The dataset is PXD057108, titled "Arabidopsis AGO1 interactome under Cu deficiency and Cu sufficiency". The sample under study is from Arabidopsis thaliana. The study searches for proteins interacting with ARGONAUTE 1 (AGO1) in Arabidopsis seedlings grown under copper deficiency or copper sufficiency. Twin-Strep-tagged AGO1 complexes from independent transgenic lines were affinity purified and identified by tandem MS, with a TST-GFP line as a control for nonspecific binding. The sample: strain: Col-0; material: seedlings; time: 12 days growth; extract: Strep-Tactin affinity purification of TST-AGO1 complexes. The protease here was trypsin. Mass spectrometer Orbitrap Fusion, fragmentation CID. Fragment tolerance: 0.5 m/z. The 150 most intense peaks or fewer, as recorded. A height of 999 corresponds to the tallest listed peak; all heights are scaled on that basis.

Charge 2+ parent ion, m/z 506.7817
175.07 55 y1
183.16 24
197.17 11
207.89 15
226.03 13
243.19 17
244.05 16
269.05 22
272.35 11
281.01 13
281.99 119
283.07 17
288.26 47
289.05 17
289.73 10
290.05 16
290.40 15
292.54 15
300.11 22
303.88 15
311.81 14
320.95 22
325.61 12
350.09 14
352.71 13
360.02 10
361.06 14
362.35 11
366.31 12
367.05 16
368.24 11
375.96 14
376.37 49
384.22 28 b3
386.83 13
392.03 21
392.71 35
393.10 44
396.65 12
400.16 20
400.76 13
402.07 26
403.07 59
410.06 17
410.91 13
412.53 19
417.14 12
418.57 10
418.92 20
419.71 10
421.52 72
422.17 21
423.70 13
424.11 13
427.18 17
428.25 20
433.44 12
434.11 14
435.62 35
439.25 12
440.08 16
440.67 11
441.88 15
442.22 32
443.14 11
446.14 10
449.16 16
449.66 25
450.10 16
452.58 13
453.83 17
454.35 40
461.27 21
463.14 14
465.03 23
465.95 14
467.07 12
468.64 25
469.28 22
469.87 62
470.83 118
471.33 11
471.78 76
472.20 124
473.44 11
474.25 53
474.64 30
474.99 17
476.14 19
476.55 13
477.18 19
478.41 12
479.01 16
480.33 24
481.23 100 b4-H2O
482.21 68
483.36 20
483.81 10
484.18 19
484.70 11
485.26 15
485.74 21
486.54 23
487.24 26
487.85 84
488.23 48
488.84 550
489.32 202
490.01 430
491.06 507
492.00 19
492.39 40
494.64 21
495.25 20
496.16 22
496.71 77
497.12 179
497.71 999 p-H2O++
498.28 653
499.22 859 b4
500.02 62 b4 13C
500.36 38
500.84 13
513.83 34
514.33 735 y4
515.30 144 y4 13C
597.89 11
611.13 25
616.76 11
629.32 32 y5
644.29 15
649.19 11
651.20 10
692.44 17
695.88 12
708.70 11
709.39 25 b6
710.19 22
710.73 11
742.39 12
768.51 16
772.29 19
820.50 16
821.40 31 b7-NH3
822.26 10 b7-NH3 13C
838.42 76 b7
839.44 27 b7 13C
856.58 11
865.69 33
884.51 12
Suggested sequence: QVRDPIER (99%)
PTMs: none
Bonds covered: 4 of 7
Residues the ladder does not order: Q1-R3, P5-I6